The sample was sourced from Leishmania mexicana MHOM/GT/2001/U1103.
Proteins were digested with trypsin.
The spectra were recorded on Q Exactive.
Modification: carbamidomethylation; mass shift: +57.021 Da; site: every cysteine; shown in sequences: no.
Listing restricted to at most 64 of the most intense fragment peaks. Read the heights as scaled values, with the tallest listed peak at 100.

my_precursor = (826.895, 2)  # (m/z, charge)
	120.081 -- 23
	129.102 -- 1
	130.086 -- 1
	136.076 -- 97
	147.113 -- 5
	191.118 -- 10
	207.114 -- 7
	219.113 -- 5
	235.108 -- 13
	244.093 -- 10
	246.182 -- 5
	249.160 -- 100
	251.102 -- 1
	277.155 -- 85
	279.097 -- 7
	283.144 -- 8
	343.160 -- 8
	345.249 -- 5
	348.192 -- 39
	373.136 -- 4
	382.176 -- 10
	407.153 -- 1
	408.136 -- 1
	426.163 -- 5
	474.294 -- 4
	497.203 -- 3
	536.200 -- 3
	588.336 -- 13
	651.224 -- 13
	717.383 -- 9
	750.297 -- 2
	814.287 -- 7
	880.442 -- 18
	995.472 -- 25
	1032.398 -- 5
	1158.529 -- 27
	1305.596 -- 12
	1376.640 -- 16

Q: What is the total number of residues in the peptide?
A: 13 amino acid residues.

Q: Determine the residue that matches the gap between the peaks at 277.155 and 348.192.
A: Gap 71.037: alanine (A), residue mass 71.037.

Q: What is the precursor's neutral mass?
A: Result 1651.775 Da; calc: (m/z − 1.00728) × 2.

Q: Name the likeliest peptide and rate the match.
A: IYAFYDYENEVVK - 99%

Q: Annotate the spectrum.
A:
  120.08 imm. F
  129.10 y1-18
  130.09 y1-17
  136.08 imm. Y
  147.11 y1
  191.12 int. AF-28
  207.11 int. YA-28
  219.11 int. AF
  235.11 int. YA
  244.09 int. EN
  246.18 y2
  249.16 a2
  251.10 int. YD-28
  277.16 b2
  279.10 int. YD
  343.16 int. NEV
  345.25 y3
  348.19 b3
  373.14 int. ENE
  382.18 int. YAF
  407.15 int. YEN
  426.16 int. FYD
  474.29 y4
  497.20 int. AFYD
  536.20 int. YENE
  588.34 y5
  717.38 y6
  880.44 y7
  995.47 y8
  1158.53 y9
  1305.60 y10
  1376.64 y11

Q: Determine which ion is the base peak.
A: The m/z 249.160 peak is a2, meaning the first 2 residues (IY), charge 1+, minus CO.

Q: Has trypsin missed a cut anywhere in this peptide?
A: Zero missed sites.

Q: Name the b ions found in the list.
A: b2 and b3.